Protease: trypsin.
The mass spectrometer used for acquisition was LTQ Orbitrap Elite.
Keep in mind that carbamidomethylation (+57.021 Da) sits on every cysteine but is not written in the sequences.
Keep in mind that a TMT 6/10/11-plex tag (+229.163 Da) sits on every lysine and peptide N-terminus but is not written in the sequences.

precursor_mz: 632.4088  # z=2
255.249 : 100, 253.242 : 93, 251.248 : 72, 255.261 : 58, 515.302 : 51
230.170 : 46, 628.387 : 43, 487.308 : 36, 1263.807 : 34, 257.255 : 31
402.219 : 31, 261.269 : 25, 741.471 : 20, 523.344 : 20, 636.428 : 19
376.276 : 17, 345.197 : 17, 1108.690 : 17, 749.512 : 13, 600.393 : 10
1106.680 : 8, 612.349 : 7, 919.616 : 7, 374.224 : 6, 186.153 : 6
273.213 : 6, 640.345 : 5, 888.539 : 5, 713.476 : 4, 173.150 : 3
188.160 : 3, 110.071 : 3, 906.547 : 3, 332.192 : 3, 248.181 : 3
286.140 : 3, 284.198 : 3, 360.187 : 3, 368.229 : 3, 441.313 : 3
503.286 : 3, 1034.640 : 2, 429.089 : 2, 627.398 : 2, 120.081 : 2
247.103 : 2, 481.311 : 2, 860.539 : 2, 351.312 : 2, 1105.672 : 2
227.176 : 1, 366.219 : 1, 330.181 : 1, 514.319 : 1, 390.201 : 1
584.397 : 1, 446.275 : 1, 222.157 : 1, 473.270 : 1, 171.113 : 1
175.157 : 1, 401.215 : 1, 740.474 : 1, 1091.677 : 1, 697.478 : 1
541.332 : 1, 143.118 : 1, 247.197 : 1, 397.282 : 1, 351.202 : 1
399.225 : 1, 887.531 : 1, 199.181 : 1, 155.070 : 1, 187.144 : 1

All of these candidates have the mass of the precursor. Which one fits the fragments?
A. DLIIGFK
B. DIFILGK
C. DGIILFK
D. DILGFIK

C (DGIILFK).

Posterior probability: 99%
Explained peaks: 120.081 is Imm-F, 230.170 is cleaved tag, 284.198 is int. GII, 345.197 is b(1), 374.224 is a(2), 376.276 is y(1), 397.282 is int. GIIL, 402.219 is b(2), 487.308 is a(3), 515.302 is b(3), 523.344 is y(2), 600.393 is a(4), 628.387 is b(4), 636.428 is y(3), 713.476 is a(5), 741.471 is b(5), 749.512 is y(4), 860.539 is a(6), 888.539 is b(6), 919.616 is y(6), 1263.807 is precursor